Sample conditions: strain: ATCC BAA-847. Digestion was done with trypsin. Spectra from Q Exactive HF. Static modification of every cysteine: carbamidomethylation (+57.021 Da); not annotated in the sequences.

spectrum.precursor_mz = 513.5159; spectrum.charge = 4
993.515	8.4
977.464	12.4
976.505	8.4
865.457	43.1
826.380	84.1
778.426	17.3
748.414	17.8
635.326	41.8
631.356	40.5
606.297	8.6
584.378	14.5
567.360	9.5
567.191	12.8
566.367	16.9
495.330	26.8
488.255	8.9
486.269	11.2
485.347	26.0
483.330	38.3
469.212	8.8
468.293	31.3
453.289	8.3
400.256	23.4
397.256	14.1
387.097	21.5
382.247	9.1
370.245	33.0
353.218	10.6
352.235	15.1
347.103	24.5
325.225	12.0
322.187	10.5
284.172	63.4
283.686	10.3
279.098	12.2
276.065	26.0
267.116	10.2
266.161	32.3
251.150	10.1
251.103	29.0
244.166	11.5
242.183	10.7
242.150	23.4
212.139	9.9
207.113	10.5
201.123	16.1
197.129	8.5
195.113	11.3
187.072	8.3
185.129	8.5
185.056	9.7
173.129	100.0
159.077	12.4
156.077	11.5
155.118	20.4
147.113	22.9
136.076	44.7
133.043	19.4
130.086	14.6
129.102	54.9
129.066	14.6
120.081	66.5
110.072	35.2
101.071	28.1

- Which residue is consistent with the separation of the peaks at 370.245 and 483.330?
  Difference 113.085, in line with leucine or isoleucine (L/I) (residue mass 113.084).

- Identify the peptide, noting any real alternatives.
  KLQLTQCDAQSFYAIHK
Confidence: near certain, 99%

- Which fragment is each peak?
  Q immonium = 101.071, H immonium = 110.072, F immonium = 120.081, y_1-H2O+ = 129.102, y_1-NH3+ = 130.086, C(cam) immonium = 133.043, Y immonium = 136.076, y_1+ = 147.113, int. DA-CO = 159.077, int. AI = 185.129, int. DA = 187.072, int. LQ = 242.150, b_2+ = 242.183, int. IH = 251.150, y_2-H2O+ = 266.161, int. CD = 276.065, b_5-H2O++ = 283.686, y_2+ = 284.172, int. AIH = 322.187, int. CDA = 347.103, b_3-H2O+ = 352.235, b_3-NH3+ = 353.218, b_3+ = 370.245, y_3+ = 397.256, y_4+ = 468.293, int. SFYA = 469.212, b_4+ = 483.330, y_8-H2O++ = 488.255, b_5-H2O+ = 566.367, b_5+ = 584.378, y_5+ = 631.356, y_6+ = 778.426, y_7+ = 865.457, y_8+ = 993.515

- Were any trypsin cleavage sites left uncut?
  Missed after K1; count 1.